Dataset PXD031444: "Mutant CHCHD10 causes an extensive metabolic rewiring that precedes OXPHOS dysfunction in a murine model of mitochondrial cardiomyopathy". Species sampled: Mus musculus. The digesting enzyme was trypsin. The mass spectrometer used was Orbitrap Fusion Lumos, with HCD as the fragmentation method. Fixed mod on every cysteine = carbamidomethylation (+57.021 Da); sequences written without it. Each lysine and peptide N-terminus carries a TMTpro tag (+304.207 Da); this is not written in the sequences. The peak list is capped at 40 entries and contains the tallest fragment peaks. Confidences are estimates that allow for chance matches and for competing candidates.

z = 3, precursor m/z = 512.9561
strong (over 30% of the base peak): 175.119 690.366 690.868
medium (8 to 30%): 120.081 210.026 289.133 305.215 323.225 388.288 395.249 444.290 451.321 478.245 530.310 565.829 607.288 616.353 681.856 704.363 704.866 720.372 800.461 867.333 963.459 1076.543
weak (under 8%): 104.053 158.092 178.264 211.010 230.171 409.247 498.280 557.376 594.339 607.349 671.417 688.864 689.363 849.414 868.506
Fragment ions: 104.053 immonium M | 158.092 y1-NH3 | 175.119 y1 | 289.133 y2-NH3 | 305.215 cleaved tag | 409.247 b4(2+) | 478.245 y4 | 530.310 b6(2+) | 557.376 b2-NH3 | 565.829 b7(2+) | 607.288 y5 | 607.349 b8-H2O(2+) | 616.353 b8(2+) | 671.417 b3-NH3 | 720.372 y6 | 800.461 b4-NH3 | 849.414 y7 | 963.459 y8 | 1076.543 y9
Hits:
* RLNEIEATMR (prob. 0.99)
Formula: C58[13C]7H114N18[15N]2O20S
Precursor error: +3.3 ppm
Share of listed intensity explained: 39%
Bond coverage: 9 of 9
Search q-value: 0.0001
From protein: [F-actin]-monooxygenase MICAL1 (Mical1, Q8VDP3)
Position in protein: 921-930